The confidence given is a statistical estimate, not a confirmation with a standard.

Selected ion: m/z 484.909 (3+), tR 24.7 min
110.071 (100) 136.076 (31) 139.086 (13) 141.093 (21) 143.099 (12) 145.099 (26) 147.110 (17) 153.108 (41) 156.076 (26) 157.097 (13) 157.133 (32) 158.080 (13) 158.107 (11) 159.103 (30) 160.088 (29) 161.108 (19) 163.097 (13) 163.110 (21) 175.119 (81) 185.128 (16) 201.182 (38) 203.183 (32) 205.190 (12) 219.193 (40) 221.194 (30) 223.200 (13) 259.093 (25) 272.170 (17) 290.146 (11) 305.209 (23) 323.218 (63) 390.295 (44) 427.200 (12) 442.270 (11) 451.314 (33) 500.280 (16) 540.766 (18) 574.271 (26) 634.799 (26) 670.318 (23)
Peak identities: 110.071 -> imm. H, 175.119 -> y1, 290.146 -> y2, 390.295 -> a1, 427.200 -> y3, 574.271 -> y4
Peptide candidates:
1) [iTRAQ8plex]-LAGMSDFHDR	low, 50%
2) something unlisted	low, 50%
Measured neutral mass: 1451.705 Da

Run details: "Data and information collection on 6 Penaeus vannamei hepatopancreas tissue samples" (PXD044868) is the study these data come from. Organism: Penaeus vannamei. Recorded for this sample: material: hepatopancreas; treatment: white spot syndrome virus infection; time: 12 h post infection. enzyme=trypsin. Note that the instrument was Q Exactive HF.